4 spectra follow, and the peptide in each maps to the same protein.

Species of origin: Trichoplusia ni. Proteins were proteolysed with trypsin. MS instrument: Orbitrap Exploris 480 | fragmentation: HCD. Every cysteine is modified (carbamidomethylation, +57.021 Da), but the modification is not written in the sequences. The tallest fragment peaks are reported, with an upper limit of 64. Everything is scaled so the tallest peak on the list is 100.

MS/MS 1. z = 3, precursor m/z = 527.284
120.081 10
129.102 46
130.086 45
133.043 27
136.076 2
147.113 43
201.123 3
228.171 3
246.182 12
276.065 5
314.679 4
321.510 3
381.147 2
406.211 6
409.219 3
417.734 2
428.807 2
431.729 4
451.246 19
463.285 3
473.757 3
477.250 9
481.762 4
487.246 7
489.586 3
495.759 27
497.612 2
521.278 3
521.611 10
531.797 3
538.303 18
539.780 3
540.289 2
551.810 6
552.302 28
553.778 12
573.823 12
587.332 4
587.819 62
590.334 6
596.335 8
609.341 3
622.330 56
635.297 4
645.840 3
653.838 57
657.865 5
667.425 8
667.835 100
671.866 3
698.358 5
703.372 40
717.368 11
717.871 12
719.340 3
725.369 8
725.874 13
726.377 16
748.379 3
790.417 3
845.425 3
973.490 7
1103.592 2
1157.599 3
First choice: LDRSRSFQIACVK
Chance of being right: 0.99
Also possible: none found
Labelled peaks:
120.08: immonium F
129.10: y1-H2O
130.09: y1-NH3
133.04: immonium C(cam)
147.11: y1
201.12: a2
228.17: y2-H2O
246.18: y2
314.68: b5^2+
406.21: y3
431.73: b7^2+
451.25: y11^3+
477.25: y4
487.25: b8-NH3^2+
489.59: y12^3+
495.76: b8^2+
521.28: precursor-H2O^3+
521.61: precursor-NH3^3+
552.30: b9^2+
587.82: b10^2+
590.33: y5
667.84: b11^2+
698.36: b6-NH3
717.37: b12^2+
717.87: b12^2+ M+1
725.37: y12-NH3^2+
725.87: y12-NH3^2+ M+1
726.38: y12-NH3^2+ M+2
790.42: precursor^2+
845.43: b7-NH3
973.49: b8-NH3
1103.59: b9
1157.60: b10-NH3

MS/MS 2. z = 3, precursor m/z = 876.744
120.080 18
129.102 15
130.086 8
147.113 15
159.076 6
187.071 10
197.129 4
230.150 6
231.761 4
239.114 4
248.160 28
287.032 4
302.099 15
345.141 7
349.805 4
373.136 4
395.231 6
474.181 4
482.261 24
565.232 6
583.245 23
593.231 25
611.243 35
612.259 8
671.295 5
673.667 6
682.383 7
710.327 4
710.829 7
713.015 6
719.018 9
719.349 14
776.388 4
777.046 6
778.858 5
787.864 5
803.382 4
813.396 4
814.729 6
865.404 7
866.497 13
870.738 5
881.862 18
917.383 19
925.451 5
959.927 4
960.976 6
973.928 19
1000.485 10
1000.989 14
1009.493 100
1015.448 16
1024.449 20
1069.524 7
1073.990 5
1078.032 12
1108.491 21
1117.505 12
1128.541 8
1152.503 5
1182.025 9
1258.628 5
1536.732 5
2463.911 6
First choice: GEDATHPACQRFYNDALTVSFTK
Chance of being right: 0.99
Also possible: none found
Labelled peaks:
120.08: immonium F
129.10: y1-H2O
130.09: y1-NH3
147.11: y1
159.08: a2
187.07: b2
230.15: y2-H2O
239.11: internal TH
248.16: y2
302.10: b3
345.14: a4
373.14: b4
395.23: y3
474.18: b5
482.26: y4
583.25: a6
593.23: b6-H2O
611.24: b6
612.26: b11^2+
682.38: y6
866.50: y8
870.74: precursor-H2O^3+
881.86: b15^2+
917.38: b16^2+
925.45: y15^2+
960.98: y16^2+
973.93: b17^2+
1000.49: y17-H2O^2+
1000.99: y17-NH3^2+
1009.49: y17^2+
1015.45: b18-H2O^2+
1024.45: b18^2+
1073.99: b19^2+
1078.03: y18^2+
1108.49: b20-H2O^2+
1117.51: b20^2+
1128.54: y19^2+
1182.03: b21-H2O^2+
1258.63: y11

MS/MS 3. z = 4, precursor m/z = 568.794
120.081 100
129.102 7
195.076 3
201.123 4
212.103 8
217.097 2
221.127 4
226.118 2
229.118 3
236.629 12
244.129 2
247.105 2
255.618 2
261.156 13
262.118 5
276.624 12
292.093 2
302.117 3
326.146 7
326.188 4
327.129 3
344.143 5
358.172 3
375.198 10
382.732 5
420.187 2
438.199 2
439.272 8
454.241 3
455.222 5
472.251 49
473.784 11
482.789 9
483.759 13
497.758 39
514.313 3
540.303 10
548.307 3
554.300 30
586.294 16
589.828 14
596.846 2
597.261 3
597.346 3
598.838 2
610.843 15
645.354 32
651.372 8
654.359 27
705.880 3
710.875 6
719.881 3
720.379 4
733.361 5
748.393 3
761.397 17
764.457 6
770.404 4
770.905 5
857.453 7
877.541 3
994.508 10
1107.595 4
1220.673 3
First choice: LDDPRFLHLLSMTFNPNNK
Chance of being right: 0.99
Also possible: none found
Labelled peaks:
120.08: immonium F
129.10: y1-H2O
201.12: a2
212.10: internal NP
229.12: b2
236.63: y4^2+
244.13: y2-NH3
261.16: y2
262.12: internal FN
326.15: internal NPN
344.14: b3
358.17: y3-NH3
375.20: y3
454.24: y4-H2O
455.22: y4-NH3
472.25: y4
497.76: b8^2+
514.31: internal PRFL
554.30: b9^2+
586.29: y5
610.84: b10^2+
645.35: b11-H2O^2+
651.37: internal PRFLH
654.36: b11^2+
710.88: b12-H2O^2+
719.88: b12^2+
720.38: b12^2+ M+1
733.36: y6
761.40: b13-H2O^2+
764.46: internal PRFLHL
770.40: b13^2+
770.91: b13^2+ M+1
857.45: b7
994.51: b8
1107.60: b9
1220.67: b10

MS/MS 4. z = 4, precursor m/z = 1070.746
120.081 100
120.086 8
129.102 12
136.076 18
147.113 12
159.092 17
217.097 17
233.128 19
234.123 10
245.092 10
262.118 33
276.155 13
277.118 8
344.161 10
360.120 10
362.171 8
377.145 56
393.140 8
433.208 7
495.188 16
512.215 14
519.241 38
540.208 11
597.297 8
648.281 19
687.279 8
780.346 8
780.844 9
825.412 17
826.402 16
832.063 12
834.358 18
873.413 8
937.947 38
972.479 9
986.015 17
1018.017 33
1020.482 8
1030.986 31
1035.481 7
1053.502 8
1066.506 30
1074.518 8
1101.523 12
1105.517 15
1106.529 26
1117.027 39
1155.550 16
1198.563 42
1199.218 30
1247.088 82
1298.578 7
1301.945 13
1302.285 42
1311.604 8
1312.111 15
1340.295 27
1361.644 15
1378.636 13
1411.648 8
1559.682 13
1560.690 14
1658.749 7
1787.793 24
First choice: FNDYFEFPRDLDVEPYTAWGLARAEGDASLWEGGEEK
Chance of being right: 0.99
Also possible: none found
Labelled peaks:
120.08: immonium F
129.10: y1-H2O
136.08: immonium Y
147.11: y1
159.09: immonium W
234.12: a2
245.09: b2-NH3
262.12: b2
276.16: y2
277.12: internal FE
344.16: internal PYT-H2O
360.12: b3-NH3
362.17: internal PYT
377.15: b3
393.14: internal NDY
433.21: internal PYTA
512.22: a4
519.24: y5
540.21: b4
597.30: internal PRDLD
648.28: y6
687.28: b5
780.35: b12^2+
780.84: b12^2+ M+1
834.36: y7
937.95: y18^2+
1030.99: y19^2+
1066.51: y20^2+
1105.52: y10
1106.53: y30^3+
1117.03: y21^2+
1155.55: y31^3+
1198.56: y22^2+
1247.09: y23^2+
1301.95: y34^3+
1302.29: y34^3+ M+1
1311.60: y24^2+
1312.11: y24^2+ M+1
1340.30: y35^3+
1559.68: b12
1560.69: b12 M+1
1658.75: b13
1787.79: b14

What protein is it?
ubiquitinyl hydrolase 1 (LOC113492721, A0A7E5VD15).